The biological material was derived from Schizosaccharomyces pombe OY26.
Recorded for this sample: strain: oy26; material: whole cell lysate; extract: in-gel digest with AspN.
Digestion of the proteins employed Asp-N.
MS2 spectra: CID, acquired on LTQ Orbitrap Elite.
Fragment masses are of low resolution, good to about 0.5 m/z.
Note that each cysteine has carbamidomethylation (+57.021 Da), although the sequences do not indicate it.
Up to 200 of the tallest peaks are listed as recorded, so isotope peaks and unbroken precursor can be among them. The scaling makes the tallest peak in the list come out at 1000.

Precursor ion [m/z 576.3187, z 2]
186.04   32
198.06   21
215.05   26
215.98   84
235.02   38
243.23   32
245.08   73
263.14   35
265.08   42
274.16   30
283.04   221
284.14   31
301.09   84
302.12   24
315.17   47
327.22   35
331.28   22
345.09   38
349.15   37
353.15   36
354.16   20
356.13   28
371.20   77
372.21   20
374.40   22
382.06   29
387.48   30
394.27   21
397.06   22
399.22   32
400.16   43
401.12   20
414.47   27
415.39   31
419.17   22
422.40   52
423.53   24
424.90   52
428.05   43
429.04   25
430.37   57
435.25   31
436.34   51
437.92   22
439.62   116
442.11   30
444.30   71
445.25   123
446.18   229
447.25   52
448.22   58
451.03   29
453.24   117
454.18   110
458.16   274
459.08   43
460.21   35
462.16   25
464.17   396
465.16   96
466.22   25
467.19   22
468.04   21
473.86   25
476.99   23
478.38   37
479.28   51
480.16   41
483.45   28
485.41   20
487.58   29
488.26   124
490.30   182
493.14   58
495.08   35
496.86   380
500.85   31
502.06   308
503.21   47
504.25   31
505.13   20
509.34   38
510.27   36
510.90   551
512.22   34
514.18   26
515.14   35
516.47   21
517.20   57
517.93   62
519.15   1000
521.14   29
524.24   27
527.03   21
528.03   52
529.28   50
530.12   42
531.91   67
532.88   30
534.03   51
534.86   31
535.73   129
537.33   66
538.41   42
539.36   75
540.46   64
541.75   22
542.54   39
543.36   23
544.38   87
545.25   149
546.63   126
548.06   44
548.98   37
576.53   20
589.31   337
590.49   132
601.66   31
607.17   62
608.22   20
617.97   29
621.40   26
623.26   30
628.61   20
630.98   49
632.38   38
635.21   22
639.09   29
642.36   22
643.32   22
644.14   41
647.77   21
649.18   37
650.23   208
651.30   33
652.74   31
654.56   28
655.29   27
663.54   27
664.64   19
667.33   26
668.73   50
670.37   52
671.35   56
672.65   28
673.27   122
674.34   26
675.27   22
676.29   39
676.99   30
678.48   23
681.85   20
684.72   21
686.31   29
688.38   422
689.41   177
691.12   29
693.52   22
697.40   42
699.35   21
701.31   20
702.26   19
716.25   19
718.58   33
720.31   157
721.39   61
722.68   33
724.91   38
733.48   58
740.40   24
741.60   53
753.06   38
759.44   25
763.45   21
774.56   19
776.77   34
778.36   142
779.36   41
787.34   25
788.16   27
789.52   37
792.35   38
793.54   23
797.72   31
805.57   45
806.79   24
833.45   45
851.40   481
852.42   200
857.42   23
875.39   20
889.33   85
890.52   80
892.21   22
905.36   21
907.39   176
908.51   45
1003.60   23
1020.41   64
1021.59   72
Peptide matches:
1. DGKYVSKELI [near certain]
Modifications: none
Monoisotopic mass: 1150.6234 Da
Precursor error: -0.5 ppm
Explained intensity: 40%
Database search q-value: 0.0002
Source protein: Phosphoglycerate mutase (gpm1, P36623)
Residues: 200-209
Taxon: Schizosaccharomyces pombe
Neutral mass: 1150.623 Da
Residues the ladder does not order: none
Assigned peaks:
- y5, 589.31
- y6, 688.38
- y7, 851.40
- y8++, 490.30
- y9++, 519.15
- b3, 301.09
- b4, 464.17
- b6, 650.23
- b7, 778.36
- b8, 907.39
- b9++, 510.90
- b3-H2O, 283.04
- b4-H2O, 446.18
- b5-H2O, 545.25
- b8-H2O, 889.33
- b4 isotope, 465.16
- y5 isotope, 590.49
- b6 isotope, 651.30
- y6 isotope, 689.41
- b7 isotope, 779.36
- y7 isotope, 852.42
- b8 isotope, 908.51